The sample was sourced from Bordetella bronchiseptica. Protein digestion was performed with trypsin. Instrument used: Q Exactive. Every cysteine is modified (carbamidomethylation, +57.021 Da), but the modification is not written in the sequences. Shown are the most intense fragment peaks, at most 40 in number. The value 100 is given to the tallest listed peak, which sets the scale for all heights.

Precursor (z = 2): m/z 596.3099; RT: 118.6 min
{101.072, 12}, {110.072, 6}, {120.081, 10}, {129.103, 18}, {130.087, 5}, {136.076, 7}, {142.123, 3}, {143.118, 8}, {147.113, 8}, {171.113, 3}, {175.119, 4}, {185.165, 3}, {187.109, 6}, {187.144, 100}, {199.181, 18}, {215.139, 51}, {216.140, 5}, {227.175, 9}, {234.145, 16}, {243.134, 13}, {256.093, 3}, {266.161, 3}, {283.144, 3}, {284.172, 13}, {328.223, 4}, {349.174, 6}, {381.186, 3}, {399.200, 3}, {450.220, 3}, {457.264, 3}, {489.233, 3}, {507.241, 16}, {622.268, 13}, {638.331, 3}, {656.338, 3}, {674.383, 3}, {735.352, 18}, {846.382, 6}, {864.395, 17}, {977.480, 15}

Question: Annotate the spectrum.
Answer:
y1 +K 147.113
y2 +S 234.145
y3 +D 349.174
y4 +T 450.220
y5 +G 507.241
y6 +D 622.268
y7 +L 735.352
y8 +E 864.395
y9 +I 977.480
b2 +TL 215.139
b3 +I 328.223
b4 +E 457.264
y1-H2O 129.103
y1-NH3 130.087
y5-H2O 489.233
y8-H2O 846.382
a2 187.144
internal LI-CO 199.181
internal LI 227.175
internal IE 243.134

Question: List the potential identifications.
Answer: TLIELDGTDSK
Chance of being right: 0.99
Other contenders: n/a